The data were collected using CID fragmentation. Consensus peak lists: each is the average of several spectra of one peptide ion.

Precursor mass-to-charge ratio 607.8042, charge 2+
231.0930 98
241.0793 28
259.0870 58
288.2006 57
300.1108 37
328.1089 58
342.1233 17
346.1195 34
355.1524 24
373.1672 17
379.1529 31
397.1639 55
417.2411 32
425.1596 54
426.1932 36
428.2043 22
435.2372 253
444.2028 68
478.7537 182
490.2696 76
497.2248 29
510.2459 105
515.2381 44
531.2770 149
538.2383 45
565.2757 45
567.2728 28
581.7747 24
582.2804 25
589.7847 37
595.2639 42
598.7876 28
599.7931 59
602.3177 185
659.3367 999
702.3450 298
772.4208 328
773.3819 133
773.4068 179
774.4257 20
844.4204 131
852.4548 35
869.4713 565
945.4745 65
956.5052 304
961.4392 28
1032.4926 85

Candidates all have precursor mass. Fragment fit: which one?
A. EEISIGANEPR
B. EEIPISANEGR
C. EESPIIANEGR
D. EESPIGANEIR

Option D, EESPIGANEIR. In terms of matched b and y ions, the counts are 4 for A, 3 for B, 8 for C and 12 for D.

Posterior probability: 0.99
Labelled peaks: a2 (231.0930); b2-H2O (241.0793); b2 (259.0870); y2 (288.2006); b3-H2O (328.1089); b3 (346.1195); y3 (417.2411); b4-H2O (425.1596); int ANEI (428.2043); y8++ (435.2372); y9++ (478.7537); y4 (531.2770); b5-H2O (538.2383); int PIGANE (582.2804); b6-H2O (595.2639); precursor-H2O++ (598.7876); y5 (602.3177); y6 (659.3367); y7 (772.4208); y8-NH3 (852.4548); y8 (869.4713); y9 (956.5052)